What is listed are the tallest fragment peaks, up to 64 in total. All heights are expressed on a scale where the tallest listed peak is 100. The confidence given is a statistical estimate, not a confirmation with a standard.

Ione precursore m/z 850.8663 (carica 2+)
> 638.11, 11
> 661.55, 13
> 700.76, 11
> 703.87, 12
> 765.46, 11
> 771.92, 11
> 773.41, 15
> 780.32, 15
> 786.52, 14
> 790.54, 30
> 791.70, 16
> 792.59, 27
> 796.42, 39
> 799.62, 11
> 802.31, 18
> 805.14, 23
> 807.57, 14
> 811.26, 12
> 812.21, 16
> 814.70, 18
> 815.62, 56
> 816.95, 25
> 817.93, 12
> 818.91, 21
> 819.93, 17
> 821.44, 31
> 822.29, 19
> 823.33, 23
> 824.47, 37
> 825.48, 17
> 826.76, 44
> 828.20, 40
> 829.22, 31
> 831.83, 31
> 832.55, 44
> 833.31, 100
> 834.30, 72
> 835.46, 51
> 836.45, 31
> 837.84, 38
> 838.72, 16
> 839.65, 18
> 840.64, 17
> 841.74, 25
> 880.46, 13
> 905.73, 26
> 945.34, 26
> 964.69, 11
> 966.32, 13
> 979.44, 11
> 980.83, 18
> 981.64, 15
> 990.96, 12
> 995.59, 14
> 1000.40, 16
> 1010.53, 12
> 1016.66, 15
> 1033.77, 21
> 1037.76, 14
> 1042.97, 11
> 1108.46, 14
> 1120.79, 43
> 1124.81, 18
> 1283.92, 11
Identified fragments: b7 796.42; y8 905.73; y9 1033.77; y10 1120.79; y11 1283.92
Candidates, best first:
1. SSNEYSQNSAQ[Deamidated]LEDK	low
2. SSNEYSQN[Deamidated]SAQLEDK	very low
Observed mass: 1699.718 Da

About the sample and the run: The specimen is from Selaginella moellendorffii. Sample conditions: run type: fraction series; material: green tissue; extract: native protein extract, size exclusion chromatography; fraction: SEC fraction 06. The protease used was trypsin. The instrument in this experiment was Orbitrap Fusion Lumos. Fragment tolerance: 0.5 m/z.